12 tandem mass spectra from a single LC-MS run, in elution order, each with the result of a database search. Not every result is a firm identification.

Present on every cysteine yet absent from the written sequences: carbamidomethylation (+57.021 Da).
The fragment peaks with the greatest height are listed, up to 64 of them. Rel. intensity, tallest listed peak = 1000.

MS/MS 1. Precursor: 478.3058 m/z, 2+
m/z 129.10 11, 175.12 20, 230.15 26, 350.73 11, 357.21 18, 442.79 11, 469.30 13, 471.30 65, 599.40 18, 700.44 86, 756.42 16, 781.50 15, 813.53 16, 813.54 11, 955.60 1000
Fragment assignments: 175.12 y1 +R; 471.30 y4 +PAK; 599.40 y5 +K; 700.44 y6 +T; 350.73 y6²⁺; 813.53 y7 +I; 442.79 y8²⁺ +A; 357.21 b4; 781.50 b8; 469.30 precursor-H2O²⁺; 955.60 precursor
Candidate: AAITKPAKR
Certainty: 99%
Mods: none
Error: -0.4 ppm
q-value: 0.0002

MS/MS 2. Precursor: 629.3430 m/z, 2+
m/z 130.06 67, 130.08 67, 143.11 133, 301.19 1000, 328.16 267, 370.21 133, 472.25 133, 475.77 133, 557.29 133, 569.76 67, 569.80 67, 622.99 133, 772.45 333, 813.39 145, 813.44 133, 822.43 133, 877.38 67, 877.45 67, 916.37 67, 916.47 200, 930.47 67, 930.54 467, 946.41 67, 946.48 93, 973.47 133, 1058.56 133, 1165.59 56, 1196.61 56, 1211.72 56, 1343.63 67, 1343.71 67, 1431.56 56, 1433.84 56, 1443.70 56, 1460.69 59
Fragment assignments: 301.19 y3 +PGK; 772.45 y8; 930.54 y10 +SA; 328.16 b3 +AQQ; 130.08 y1-NH3
Candidate: AQQSAVSSVVPGK
Certainty: 90%
Mods: none
Error: -0.8 ppm
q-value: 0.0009

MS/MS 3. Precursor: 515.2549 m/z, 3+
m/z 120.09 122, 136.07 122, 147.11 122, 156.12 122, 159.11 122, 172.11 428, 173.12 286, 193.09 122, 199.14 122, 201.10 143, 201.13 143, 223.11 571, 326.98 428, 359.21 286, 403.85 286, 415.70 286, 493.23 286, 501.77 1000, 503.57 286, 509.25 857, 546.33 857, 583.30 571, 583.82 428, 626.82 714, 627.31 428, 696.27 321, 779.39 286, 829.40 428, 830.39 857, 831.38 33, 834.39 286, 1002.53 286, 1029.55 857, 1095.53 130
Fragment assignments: 546.33 y5; 1002.53 y10; 501.77 y10²⁺; 583.30 y11²⁺ +Y; 626.82 y12²⁺ +S; 696.27 b6-H2O; 509.25 precursor-H2O³⁺; 136.07 immonium Y
Candidate: QYSYGDNGIGSVKR
Certainty: 90%
Mods: none
Error: +0.1 ppm
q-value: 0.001

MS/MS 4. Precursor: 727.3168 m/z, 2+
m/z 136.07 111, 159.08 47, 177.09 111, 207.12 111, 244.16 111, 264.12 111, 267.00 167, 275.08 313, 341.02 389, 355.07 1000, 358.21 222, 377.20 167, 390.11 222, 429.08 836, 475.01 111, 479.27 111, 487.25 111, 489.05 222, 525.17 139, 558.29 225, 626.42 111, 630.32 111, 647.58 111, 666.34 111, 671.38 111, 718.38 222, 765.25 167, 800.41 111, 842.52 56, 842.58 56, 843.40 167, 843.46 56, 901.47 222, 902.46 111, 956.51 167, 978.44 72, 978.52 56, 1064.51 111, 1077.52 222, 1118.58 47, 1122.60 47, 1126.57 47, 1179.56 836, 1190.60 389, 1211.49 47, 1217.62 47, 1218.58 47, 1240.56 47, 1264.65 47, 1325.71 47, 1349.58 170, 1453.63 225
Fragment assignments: 244.16 y2 +PK; 358.21 y3 +N; 487.25 y4 +E; 558.29 y5 +A; 671.38 y6 +L; 800.41 y7 +E; 901.47 y8 +T; 1064.51 y9 +Y; 1179.56 y10 +D; 275.08 b2 +NC; 390.11 b3 +D; 765.25 b6-H2O; 1453.63 precursor
Candidate: NCDYTELAENPK
Certainty: 99%
Mods: only the fixed ones
Error: -0.0 ppm
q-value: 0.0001

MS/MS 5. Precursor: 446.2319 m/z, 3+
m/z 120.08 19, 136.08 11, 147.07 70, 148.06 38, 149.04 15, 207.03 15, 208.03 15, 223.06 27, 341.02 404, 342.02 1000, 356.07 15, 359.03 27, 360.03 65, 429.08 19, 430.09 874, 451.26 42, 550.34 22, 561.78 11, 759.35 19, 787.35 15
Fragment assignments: 451.26 y3 +YLR; 550.34 y4 +V; 561.78 y8²⁺; 787.35 b6; 120.08 immonium F; 136.08 immonium Y
Candidate: TLHQCFVYLR
Certainty: 90%
Mods: only the fixed ones
Error: -1.4 ppm
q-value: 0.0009

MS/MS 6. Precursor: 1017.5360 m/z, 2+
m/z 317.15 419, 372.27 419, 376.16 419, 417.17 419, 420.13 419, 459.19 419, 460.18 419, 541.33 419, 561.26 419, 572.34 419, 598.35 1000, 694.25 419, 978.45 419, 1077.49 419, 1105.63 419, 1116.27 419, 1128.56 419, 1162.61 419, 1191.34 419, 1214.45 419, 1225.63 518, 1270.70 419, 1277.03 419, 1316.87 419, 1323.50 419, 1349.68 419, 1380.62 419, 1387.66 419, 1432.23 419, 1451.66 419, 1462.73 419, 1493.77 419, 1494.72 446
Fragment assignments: 572.34 y5; 1128.56 y10; 1225.63 y11 +P; 1493.77 y14 +GPN; 541.33 b6; 598.35 b7 +G; 1462.73 b15
Candidate: IVSAAVGPNPNMDPVPLQSK
Certainty: 90%
Mods: none
Error: -2.0 ppm
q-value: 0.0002

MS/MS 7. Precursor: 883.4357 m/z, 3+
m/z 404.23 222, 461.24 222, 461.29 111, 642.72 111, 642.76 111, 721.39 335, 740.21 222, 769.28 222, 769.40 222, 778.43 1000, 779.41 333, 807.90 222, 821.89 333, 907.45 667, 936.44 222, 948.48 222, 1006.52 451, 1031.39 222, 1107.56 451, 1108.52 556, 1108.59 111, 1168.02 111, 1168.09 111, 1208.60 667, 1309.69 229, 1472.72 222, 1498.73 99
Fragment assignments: 404.23 y4; 461.24 y5 +G; 721.39 y7 +FI; 778.43 y8 +G; 907.45 y9 +E; 1006.52 y10 +V; 1107.56 y11 +T; 1208.60 y12 +T; 1309.69 y13 +T; 1472.72 y14 +Y; 948.48 b8; 821.89 b15²⁺
Candidate: KTENEKFAGGNYTTTVEGFIGATGR
Certainty: 90%
Mods: none
Error: -1.0 ppm
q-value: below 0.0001

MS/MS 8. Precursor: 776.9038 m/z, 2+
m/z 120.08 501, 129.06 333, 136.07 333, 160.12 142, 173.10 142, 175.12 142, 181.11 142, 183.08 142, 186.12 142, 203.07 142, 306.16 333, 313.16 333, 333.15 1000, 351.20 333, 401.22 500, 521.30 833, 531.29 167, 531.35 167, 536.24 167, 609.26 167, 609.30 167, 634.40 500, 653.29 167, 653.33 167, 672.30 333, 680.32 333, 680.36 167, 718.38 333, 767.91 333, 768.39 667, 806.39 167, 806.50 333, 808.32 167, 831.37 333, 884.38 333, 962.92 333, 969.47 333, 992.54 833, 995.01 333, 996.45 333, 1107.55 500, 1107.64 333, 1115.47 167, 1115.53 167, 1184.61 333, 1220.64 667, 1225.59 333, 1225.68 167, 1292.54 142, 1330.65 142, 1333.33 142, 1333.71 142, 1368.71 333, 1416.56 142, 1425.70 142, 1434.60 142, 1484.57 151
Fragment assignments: 351.20 y3 +FGK; 521.30 y5 +GI; 634.40 y6 +I; 992.54 y10; 1107.55 y11 +D; 1220.64 y12 +I; 333.15 b3 +QGF; 186.12 y2-H2O; 1184.61 b12-H2O; 767.91 precursor-H2O²⁺; 768.39 precursor-NH3²⁺
Candidate: QGFIDGETAIGIFGK
Certainty: 90%
Mods: none
Error: -0.2 ppm
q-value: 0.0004

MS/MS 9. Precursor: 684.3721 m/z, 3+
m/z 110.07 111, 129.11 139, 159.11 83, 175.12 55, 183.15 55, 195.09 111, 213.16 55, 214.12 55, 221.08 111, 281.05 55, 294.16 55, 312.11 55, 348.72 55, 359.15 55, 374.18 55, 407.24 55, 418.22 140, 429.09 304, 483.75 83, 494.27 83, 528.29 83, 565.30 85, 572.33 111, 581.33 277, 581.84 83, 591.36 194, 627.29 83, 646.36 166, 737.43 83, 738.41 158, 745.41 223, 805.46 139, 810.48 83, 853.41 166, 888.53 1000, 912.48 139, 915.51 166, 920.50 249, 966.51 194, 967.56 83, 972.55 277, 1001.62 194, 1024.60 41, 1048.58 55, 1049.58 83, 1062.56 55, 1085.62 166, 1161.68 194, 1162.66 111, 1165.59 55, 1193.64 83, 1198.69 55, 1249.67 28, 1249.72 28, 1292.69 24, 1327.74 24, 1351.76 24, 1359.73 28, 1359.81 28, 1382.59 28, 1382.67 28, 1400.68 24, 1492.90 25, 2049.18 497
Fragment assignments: 418.22 y4; 745.41 y7 +VVE; 915.51 y9 +GL; 972.55 y10 +G; 1085.62 y11 +L; 1198.69 y12 +I; 1327.74 y13 +E; 853.41 b8; 1193.64 b12; 1062.56 b10-NH3
Candidate: VANEVNPEILGGLVVEVGDK
Certainty: 90%
Mods: none
Error: -0.1 ppm
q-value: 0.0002
Further peaks fit a co-eluting peptide: HGVLALVDDKLPIIAFATR (3+, m/z 683.73): 175.12 y1; 294.16 b3; 591.36 b6; 805.46 b8; 888.53 y8; 1001.62 y9; 1048.58 b10

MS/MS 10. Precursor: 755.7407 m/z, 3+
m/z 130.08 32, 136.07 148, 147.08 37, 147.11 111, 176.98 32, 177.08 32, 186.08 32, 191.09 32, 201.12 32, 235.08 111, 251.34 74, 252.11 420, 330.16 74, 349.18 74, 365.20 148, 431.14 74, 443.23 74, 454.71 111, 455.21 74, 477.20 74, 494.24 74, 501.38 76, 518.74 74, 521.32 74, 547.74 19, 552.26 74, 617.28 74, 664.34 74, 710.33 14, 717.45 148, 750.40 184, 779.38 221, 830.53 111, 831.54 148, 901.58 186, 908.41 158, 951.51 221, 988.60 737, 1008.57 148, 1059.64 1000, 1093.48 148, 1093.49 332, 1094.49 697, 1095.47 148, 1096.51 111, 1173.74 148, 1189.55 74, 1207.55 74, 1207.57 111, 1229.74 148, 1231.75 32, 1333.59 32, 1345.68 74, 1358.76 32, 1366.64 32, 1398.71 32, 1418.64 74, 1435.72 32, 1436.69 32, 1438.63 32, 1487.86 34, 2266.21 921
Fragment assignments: 501.38 y4; 717.45 y6 +SE; 830.53 y7 +L; 901.58 y8 +A; 988.60 y9 +S; 1059.64 y10 +A; 1229.74 y12 +GI; 252.11 b2 +NH; 365.20 b3 +L; 494.24 b4 +E; 664.34 b6 +GL; 779.38 b7 +D; 908.41 b8 +E; 454.71 b8²⁺; 518.74 b9²⁺ +Q; 1093.49 b10 +G; 130.08 y1-NH3; 521.32 y10-H2O²⁺; 235.08 b2-NH3; 1189.55 b11-NH3; 1418.64 b14-NH3
Candidate: NHLEGLDEQGIASALSELLKK
Certainty: 99%
Mods: none
Error: -0.4 ppm
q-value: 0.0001

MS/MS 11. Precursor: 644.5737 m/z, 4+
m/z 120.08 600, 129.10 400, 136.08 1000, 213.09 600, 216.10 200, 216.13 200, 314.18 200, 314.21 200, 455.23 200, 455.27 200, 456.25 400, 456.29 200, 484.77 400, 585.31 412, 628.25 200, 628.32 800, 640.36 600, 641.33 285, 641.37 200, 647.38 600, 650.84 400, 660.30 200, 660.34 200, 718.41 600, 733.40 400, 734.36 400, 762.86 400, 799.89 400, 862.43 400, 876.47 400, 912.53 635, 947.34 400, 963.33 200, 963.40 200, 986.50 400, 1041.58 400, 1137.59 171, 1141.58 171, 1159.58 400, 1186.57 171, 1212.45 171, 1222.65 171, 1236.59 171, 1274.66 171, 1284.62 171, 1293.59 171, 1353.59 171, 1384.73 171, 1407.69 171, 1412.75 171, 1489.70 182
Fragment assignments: 647.38 y6; 718.41 y7 +A; 876.47 y9 +SA; 1159.58 y12 +PDA; 640.36 b7; 986.50 b10 +VSC; 314.21 y3-NH3; 1141.58 y12-H2O
Candidate: ALDGLAVVSCIMADPDASAATQSLAK
Certainty: 60%
Other candidates: anything else (40%)

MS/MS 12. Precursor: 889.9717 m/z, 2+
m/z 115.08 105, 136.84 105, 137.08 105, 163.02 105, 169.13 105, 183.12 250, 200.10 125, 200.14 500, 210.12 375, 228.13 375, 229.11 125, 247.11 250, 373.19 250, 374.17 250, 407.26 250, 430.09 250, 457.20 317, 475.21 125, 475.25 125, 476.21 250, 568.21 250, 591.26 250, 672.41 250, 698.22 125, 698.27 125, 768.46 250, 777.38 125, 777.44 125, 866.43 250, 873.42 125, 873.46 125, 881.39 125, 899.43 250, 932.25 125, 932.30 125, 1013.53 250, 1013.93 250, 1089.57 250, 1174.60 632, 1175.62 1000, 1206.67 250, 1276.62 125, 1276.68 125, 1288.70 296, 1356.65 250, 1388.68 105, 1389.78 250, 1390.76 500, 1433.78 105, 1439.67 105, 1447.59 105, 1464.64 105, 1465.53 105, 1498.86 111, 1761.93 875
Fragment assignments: 407.26 y3 +FLK; 768.46 y6 +FLT; 1174.60 y9 +YDQ; 228.13 b2 +QV; 210.12 b2-H2O; 373.19 b3-H2O; 374.17 b3-NH3; 475.21 b4-NH3; 200.14 a2
Candidate: QVYTIYDQFLTFLK
Certainty: 90%
Mods: none
Error: -0.1 ppm
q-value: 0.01

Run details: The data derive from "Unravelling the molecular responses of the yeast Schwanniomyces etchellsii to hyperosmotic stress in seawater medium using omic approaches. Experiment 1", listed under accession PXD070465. The sample: organism: Schwanniomyces etchellsii; strain: CECT 11406; material: yeast cells. Proteins were subjected to digestion with trypsin. Mass spectrometer: TripleTOF 6600+.